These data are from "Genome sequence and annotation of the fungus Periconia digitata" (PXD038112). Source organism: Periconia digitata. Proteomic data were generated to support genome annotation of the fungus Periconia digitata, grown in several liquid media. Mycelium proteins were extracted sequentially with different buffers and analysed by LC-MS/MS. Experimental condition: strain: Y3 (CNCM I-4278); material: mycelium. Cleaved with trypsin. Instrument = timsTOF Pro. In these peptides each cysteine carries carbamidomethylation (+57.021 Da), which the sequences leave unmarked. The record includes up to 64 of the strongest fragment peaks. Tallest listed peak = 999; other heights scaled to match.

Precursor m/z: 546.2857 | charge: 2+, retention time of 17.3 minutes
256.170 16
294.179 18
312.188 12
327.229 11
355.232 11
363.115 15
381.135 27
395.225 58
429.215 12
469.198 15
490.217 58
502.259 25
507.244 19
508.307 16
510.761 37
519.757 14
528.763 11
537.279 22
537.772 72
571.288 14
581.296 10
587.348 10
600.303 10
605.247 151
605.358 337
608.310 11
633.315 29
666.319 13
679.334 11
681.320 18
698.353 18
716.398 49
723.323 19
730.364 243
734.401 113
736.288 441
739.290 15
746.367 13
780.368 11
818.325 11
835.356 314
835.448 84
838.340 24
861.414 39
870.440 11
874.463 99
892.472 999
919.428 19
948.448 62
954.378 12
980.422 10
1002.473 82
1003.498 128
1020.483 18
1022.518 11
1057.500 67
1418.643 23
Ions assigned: 294.179: y2 +FK, 395.225: y3 +T, 508.307: y4 +I, 605.358: y5 +P, 734.401: y6 +E, 835.448: y7 +T, 892.472: y8 +G, 510.761: y9²⁺ +Q, 587.348: y5-H2O, 716.398: y6-H2O, 874.463: y8-H2O, 1003.498: y9-NH3, 502.259: y9-NH3²⁺, 469.198: b5-H2O, 679.334: b7-H2O, 537.279: precursor-H2O²⁺, 537.772: precursor-NH3²⁺, 312.188: PIT internal
Rank 1: AQGTEPITFK
Confidence in the match: confident
Molecular formula: C49H78N12O16
Share of listed intensity explained: 52%
From protein: Cytochrome c oxidase polypeptide V (PDIGIT_LOCUS4177, A0A9W4U897)
Position in protein: 161-170
Species: Periconia digitata
Order not shown by the fragments: F9-K10